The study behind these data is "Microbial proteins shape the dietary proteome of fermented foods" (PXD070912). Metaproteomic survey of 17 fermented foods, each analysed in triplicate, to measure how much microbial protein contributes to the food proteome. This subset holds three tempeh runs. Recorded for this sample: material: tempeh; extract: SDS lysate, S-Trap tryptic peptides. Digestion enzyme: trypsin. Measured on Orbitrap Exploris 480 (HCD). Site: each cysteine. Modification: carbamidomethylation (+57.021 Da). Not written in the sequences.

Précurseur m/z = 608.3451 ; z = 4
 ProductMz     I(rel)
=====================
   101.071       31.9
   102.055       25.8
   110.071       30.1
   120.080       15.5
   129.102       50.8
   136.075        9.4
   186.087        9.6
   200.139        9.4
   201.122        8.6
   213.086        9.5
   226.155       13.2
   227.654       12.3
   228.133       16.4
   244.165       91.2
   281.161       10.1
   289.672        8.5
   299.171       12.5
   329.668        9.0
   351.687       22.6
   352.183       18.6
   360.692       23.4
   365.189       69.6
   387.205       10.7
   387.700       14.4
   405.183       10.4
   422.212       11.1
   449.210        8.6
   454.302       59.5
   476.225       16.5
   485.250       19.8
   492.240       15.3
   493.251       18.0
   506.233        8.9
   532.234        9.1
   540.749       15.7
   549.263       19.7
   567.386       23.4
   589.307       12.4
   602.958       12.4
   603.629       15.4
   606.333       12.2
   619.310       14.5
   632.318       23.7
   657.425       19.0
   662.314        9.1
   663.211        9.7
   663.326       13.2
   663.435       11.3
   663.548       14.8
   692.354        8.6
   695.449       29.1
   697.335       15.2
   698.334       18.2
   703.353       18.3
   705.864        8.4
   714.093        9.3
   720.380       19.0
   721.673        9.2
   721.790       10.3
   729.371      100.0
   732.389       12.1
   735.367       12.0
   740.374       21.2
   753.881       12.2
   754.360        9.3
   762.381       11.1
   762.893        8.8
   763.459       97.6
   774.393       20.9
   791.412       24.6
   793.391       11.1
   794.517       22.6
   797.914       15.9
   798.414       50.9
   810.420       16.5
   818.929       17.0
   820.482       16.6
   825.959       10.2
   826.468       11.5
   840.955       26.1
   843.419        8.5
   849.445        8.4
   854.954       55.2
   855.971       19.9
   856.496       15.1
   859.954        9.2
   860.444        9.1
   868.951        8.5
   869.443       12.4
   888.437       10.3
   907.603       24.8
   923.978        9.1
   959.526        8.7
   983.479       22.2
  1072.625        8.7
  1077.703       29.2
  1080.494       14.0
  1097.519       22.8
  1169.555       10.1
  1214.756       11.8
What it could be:
1. QVHQLNANPDVHGILVQLPLPK [high]
Formula: C110H180N32O30 | Precursor mass error: -1.2 ppm | Cleavages seen: 16 of 21 | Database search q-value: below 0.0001
Fragment ions: {"y14²⁺": 763.459, "y2": 244.165, "b3": 365.189, "y4": 454.302, "y1-H2O": 129.102, "a1": 101.071, "immonium H": 110.071, "y10": 1077.703, "y6": 695.449, "y8": 907.603, "b7": 791.412, "b6²⁺": 360.692, "y5": 567.386, "b6-H2O²⁺": 351.687, "y7": 794.517, "b7-NH3": 774.393, "y12²⁺": 657.425, "b6": 720.380, "b6-NH3²⁺": 352.183, "b6-NH3": 703.353, "b4": 493.251, "b15²⁺": 818.929, "y15²⁺": 820.482, "b4-NH3": 476.225, "b15-NH3²⁺": 810.420, "b2": 228.133, "b13-NH3²⁺": 697.335, "b7-NH3²⁺": 387.700, "y2-H2O": 226.155, "internal-LNA": 299.171, "b5-NH3": 589.307, "y4²⁺": 227.654, "b5": 606.333, "b14-NH3²⁺": 753.881, "y11": 1214.756, "b14²⁺": 762.381, "b7-H2O²⁺": 387.205, "b8-NH3": 888.437, "internal-NA": 186.087, "internal-PD": 213.086, "a2": 200.139, "b16-NH3²⁺": 859.954, "b17-NH3²⁺": 923.978, "internal-PDVHG": 506.233, "internal-PDVH": 449.210}